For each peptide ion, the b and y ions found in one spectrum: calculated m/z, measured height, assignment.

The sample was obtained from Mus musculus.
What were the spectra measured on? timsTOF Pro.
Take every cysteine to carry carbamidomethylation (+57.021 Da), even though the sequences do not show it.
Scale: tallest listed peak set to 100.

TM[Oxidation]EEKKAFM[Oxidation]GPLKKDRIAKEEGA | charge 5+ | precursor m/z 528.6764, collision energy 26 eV
1. 382.186 61 [b6++]
2. 507.176 49 [b4]
3. 533.257 66 [y5]
4. 558.804 59 [y10++]
5. 593.268 48 [b10++]
6. 622.852 60 [y11++]
7. 635.271 32 [b5]
8. 679.394 68 [y12++]
9. 698.336 59 [b12++]
10. 727.920 64 [y13++]
11. 756.431 100 [y14++]
12. 834.403 37 [b7]
13. 988.506 21 [y9]

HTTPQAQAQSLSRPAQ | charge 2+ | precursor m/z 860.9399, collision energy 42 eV
1. 340.162 86 [b3]
2. 471.267 61 [y4]
3. 558.299 68 [y5]
4. 565.273 100 [b5]
5. 636.310 72 [b6]
6. 671.383 31 [y6]
7. 758.416 39 [y7]
8. 764.369 64 [b7]
9. 835.406 65 [b8]
10. 886.474 75 [y8]
11. 957.511 47 [y9]
12. 963.464 14 [b9]
13. 1050.496 69 [b10]
14. 1085.570 88 [y10]

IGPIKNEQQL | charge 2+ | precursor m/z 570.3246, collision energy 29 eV
1. 381.250 50 [b4]
2. 388.219 38 [y3]
3. 509.345 50 [b5]
4. 517.262 42 [y4]
5. 623.388 6 [b6]
6. 631.305 9 [y5]
7. 752.430 75 [b7]
8. 759.400 100 [y6]
9. 872.484 49 [y7]
10. 880.489 87 [b8]
11. 969.536 15 [y8]
12. 1008.547 52 [b9]
13. 1026.558 60 [y9]

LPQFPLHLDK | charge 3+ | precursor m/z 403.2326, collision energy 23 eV
1. 313.187 67 [y5++]
2. 361.713 77 [y6++]
3. 375.224 58 [y3]
4. 435.248 39 [y7++]
5. 499.277 100 [y8++]
6. 512.283 51 [y4]
7. 547.803 63 [y9++]
8. 583.324 35 [b5]
9. 625.367 49 [y5]
10. 722.420 51 [y6]
11. 833.467 15 [b7]
12. 869.488 54 [y7]

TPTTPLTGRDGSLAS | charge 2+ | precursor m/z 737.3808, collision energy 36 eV
1. 300.155 79 [b3]
2. 401.203 100 [b4]
3. 498.256 98 [b5]
4. 611.340 52 [b6]
5. 762.374 36 [y8]
6. 769.409 52 [b8]
7. 863.422 56 [y9]
8. 976.506 89 [y10]
9. 1073.559 49 [y11]
10. 1097.559 30 [b11]

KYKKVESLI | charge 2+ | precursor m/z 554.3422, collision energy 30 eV
1. 332.218 29 [y3]
2. 420.261 45 [b3]
3. 647.424 38 [b5]
4. 688.424 78 [y6]
5. 776.466 100 [b6]
6. 816.519 86 [y7]
7. 863.499 69 [b7]
8. 976.583 74 [b8]
9. 979.582 61 [y8]

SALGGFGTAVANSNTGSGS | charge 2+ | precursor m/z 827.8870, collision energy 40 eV
1. 408.173 41 [y5]
2. 522.215 34 [y6]
3. 533.272 97 [b6]
4. 609.247 75 [y7]
5. 691.341 22 [b8]
6. 723.290 52 [y8]
7. 762.378 45 [b9]
8. 794.328 100 [y9]
9. 861.446 52 [b10]
10. 893.396 39 [y10]
11. 932.484 53 [b11]
12. 964.433 91 [y11]
13. 1046.526 53 [b12]

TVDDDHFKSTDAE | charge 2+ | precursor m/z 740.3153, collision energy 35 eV
1. 334.124 90 [y3]
2. 522.204 66 [y5]
3. 546.204 100 [b5]
4. 650.299 71 [y6]
5. 683.263 88 [b6]
6. 797.368 34 [y7]
7. 830.332 47 [b7]
8. 934.427 64 [y8]

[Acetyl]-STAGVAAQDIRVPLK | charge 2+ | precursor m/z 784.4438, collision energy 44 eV
1. 302.135 34 [b3]
2. 357.250 30 [y3]
3. 359.156 100 [b4]
4. 456.318 37 [y4]
5. 458.225 43 [b5]
6. 529.262 35 [b6]
7. 600.299 28 [b7]
8. 612.419 31 [y5]
9. 725.503 45 [y6]
10. 840.530 11 [y7]
11. 968.589 28 [y8]
12. 1039.626 35 [y9]

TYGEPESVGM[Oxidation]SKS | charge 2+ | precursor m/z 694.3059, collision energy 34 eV
1. 321.177 38 [y3]
2. 322.140 41 [b3]
3. 451.182 69 [b4]
4. 525.234 47 [y5]
5. 548.235 38 [b5]
6. 624.302 14 [y6]
7. 677.278 13 [b6]
8. 711.334 42 [y7]
9. 764.310 16 [b7]
10. 840.377 47 [y8]
11. 863.378 28 [b8]
12. 920.400 53 [b9]
13. 937.430 100 [y9]
14. 1066.472 40 [y10]

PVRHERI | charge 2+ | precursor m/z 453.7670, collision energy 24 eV
1. 353.230 65 [b3]
2. 417.246 51 [y3]
3. 490.288 58 [b4]
4. 554.305 100 [y4]
5. 619.331 70 [b5]
6. 710.406 23 [y5]
7. 775.432 22 [b6]
8. 809.474 18 [y6]

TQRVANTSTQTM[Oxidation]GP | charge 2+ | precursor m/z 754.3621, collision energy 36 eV
1. 386.215 77 [b3]
2. 421.175 55 [y4]
3. 485.283 42 [b4]
4. 556.320 77 [b5]
5. 650.281 39 [y6]
6. 670.363 30 [b6]
7. 737.313 12 [y7]
8. 771.411 39 [b7]
9. 838.361 44 [y8]
10. 858.443 40 [b8]
11. 952.404 100 [y9]
12. 959.490 47 [b9]
13. 1087.549 40 [b10]

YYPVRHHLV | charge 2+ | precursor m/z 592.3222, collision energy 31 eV
1. 327.134 18 [b2]
2. 368.229 41 [y3]
3. 505.288 21 [y4]
4. 661.389 24 [y5]
5. 679.356 38 [b5]
6. 760.458 29 [y6]
7. 816.415 17 [b6]
8. 857.510 100 [y7]
9. 953.474 28 [b7]
10. 1020.574 24 [y8]